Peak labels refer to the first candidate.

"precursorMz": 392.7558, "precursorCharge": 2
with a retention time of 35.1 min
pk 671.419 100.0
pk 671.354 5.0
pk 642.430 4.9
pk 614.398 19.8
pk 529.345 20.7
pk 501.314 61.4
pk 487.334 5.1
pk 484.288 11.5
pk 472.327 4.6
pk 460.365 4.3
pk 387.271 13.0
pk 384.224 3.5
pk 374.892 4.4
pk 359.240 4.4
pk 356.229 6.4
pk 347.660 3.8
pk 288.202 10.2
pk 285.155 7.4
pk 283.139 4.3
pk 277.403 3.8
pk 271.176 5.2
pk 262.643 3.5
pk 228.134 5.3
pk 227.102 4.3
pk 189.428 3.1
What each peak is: {"y2 +IR": 288.20, "y3 +V": 387.27, "y4 +N": 501.31, "y5 +I": 614.40, "y6 +G": 671.42, "y2-17": 271.18, "y4-17": 484.29, "internal IN": 228.13, "internal GIN": 285.16, "internal GINV": 384.22}
Suggested sequence: LGINVIR
Match probability: 99%
Elemental formula: C35H65N11O9; Calculated mass: 783.4967 Da; Mass error: +0.5 ppm; Matched intensity: 74%; Cleavages seen: 5 of 6; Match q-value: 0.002; Protein: 1,3-beta-glucanosyltransferase (CTHT_0035460, G0S6S8); Position in protein: 84-90; Species: Chaetomium thermophilum; Measured neutral mass: 783.497 Da

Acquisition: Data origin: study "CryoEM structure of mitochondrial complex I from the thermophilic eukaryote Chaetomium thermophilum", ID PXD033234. Sample organism: Thermochaetoides thermophila. Sample conditions: material: purified mitochondrial complex I. Proteolytic enzyme: trypsin. The measurements used Orbitrap Fusion Lumos as the mass spectrometer and HCD for fragmentation.